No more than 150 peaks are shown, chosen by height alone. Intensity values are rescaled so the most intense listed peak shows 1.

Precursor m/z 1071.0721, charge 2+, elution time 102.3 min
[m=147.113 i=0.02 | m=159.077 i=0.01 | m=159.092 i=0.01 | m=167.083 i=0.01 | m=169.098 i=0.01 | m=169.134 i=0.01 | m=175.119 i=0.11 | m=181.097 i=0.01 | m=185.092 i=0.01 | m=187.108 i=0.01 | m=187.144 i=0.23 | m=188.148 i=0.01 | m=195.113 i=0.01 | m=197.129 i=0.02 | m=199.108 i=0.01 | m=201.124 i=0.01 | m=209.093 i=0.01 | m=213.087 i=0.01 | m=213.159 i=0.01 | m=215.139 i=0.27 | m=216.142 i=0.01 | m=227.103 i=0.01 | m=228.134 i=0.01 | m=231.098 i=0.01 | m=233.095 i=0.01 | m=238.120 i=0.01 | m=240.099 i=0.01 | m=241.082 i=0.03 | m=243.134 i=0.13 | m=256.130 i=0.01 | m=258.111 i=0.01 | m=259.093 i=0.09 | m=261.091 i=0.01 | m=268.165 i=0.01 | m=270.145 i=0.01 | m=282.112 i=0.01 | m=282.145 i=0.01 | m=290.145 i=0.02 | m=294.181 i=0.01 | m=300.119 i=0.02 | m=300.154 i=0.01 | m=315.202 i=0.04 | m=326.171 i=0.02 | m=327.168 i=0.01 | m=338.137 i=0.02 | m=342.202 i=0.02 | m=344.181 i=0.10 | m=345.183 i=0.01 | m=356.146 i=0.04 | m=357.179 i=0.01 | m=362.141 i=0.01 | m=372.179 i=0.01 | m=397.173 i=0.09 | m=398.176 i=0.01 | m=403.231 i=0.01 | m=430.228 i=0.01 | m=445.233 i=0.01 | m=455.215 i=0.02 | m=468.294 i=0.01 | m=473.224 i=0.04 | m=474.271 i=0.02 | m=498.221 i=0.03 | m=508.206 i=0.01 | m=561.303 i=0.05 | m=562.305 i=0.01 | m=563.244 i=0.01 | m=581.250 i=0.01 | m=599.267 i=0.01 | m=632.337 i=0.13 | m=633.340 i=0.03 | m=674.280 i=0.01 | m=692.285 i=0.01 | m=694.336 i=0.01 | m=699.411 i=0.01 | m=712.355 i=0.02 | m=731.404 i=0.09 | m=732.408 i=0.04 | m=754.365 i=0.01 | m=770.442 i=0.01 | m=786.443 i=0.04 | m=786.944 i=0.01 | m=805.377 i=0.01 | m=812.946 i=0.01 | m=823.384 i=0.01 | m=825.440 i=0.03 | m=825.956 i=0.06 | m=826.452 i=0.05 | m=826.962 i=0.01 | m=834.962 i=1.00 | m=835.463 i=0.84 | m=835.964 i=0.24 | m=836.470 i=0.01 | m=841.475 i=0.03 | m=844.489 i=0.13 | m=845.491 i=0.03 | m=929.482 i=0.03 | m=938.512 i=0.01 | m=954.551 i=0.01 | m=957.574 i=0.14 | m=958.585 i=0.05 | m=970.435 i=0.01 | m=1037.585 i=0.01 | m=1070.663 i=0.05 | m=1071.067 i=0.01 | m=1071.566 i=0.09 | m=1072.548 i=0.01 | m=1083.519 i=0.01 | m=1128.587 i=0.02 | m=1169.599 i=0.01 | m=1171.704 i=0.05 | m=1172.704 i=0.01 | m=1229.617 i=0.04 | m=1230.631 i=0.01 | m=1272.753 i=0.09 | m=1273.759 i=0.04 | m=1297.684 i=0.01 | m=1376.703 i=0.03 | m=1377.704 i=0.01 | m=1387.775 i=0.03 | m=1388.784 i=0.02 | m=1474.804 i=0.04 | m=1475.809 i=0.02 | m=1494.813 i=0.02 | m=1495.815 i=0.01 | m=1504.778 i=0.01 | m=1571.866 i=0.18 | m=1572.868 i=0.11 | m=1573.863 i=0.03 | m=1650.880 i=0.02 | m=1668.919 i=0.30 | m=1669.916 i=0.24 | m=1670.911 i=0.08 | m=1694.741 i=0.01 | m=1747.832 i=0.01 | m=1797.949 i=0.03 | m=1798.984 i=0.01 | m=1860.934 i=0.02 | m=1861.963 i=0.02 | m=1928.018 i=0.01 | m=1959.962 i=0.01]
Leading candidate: TLEEPPSDTTIILVASAIDR [low, 50%]; alternatively TLEEPPSDTTLILVASAIDR [low, 50%]
Neutral mass: 2140.130 Da
Peak assignments (top candidate): 175.12 = y1; 290.15 = y2; 403.23 = y3; 474.27 = y4; 561.30 = y5; 632.34 = y6; 731.40 = y7; 844.49 = y8; 957.57 = y9; 1171.70 = y11; 1272.75 = y12; 1387.78 = y13; 1474.80 = y14; 1571.87 = y15; 786.44 = y15^2+; 1668.92 = y16; 834.96 = y16^2+; 1797.95 = y17; 215.14 = b2; 344.18 = b3; 473.22 = b4; 754.37 = b7; 970.44 = b9; 825.96 = y16-H2O^2+; 197.13 = b2-H2O; 326.17 = b3-H2O; 455.22 = b4-H2O; 187.14 = a2; 445.23 = a4; 1071.07 = parent^2+; 159.08 = internal AS; 167.08 = internal PS-H2O; 185.09 = internal PS; 195.11 = internal PP; 199.11 = internal EP-CO; 209.09 = internal EP-H2O; 213.16 = internal LV; 227.10 = internal EP; 231.10 = internal EE-CO; 241.08 = internal EE-H2O; 259.09 = internal EE; 282.15 = internal PPS; 300.12 = internal PSD; 300.15 = internal AID; 338.14 = internal EEP-H2O; 356.15 = internal EEP; 372.18 = internal LEE; 397.17 = internal PPSD; 498.22 = internal PPSDT; 599.27 = internal PPSDTT; 188.15 = a2 13C; 216.14 = b2 13C; 345.18 = b3 13C; 398.18 = internal PPSD 13C; 562.31 = y5 13C; 633.34 = y6 13C; 732.41 = y7 13C; 786.94 = y15^2+ 13C; 826.45 = y16-H2O^2+ 13C; 835.46 = y16^2+ 13C; 835.96 = y16^2+ 13C2; 836.47 = y16^2+ 13C3; 845.49 = y8 13C; 958.59 = y9 13C; 1172.70 = y11 13C; 1273.76 = y12 13C; 1388.78 = y13 13C; 1475.81 = y14 13C; 1572.87 = y15 13C; 1573.86 = y15 13C2; 1669.92 = y16 13C; 1670.91 = y16 13C2
Likely co-fragmented peptide: LEVSTSESFSSVVLDQQFTAQAQFDHALK, 3+, precursor 1071.53. Ions: 147.11 = y1; 243.13 = b2; 342.20 = b3; 468.29 = y4; 929.48 = y8; 1128.59 = y10; 1376.70 = y12; 1747.83 = y15; 1860.93 = y16

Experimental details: The sample was taken from Myxococcus xanthus DK 1622. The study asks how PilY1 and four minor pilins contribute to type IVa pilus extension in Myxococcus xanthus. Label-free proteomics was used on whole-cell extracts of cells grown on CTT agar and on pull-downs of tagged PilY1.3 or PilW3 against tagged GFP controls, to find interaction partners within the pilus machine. Sample details: strain: DK1622 derivative. Protease: trypsin. Acquisition instrument: Q Exactive.